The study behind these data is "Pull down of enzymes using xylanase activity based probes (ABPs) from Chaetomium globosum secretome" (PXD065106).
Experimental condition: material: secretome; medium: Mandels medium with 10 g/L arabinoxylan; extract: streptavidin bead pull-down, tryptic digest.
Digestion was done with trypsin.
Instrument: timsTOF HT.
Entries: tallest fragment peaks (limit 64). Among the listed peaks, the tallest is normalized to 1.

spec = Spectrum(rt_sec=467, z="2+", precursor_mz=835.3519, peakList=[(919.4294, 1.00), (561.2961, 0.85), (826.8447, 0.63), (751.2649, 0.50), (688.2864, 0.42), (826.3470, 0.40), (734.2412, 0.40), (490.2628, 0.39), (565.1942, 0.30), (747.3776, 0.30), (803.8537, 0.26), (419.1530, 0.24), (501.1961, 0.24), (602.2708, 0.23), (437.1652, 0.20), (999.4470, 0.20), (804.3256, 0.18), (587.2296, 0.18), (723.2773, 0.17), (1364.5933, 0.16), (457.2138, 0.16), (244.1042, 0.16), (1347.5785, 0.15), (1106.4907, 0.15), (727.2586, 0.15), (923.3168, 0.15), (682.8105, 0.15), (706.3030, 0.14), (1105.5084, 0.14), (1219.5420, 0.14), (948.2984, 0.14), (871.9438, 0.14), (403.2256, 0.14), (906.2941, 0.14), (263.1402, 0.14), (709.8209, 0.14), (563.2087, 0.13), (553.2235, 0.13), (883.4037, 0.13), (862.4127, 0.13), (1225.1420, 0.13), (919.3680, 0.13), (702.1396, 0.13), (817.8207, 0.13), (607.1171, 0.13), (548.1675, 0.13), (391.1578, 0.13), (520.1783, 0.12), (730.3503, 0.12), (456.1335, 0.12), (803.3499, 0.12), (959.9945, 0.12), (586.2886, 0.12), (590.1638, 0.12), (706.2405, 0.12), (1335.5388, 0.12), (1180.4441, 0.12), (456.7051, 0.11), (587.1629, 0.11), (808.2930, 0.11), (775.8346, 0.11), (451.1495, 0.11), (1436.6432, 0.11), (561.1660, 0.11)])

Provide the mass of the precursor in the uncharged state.
1668.689 Da = 2 × (m/z − 1.00728).

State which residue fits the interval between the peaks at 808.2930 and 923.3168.
A residue mass of 115.0269, that of aspartate (D), matches the observed gap of 115.0238.

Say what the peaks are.
y3 403.2256
b4 451.1495
y4 490.2628
b5-CH4SO 501.1961
b5-NH3 548.1675
y5 561.2961
b5 565.1942
a6 723.2773
y6-NH3 730.3503
b6-NH3 734.2412
y6 747.3776
b6 751.2649
p-CH4SO^2 803.3499
b7 808.2930
p-H2O^2 826.3470
p-NH3^2 826.8447
y7 862.4127
b8-NH3 906.2941
y8 919.4294
b8 923.3168
y9 1105.5084
b10 1180.4441
y10 1219.5420

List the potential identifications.
M[+15.9949]STDNWGDWASVER
P(correct): 0.99

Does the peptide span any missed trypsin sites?
Missed cleavages: none.

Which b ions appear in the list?
b4, b5, b6, b7, b8 and b10.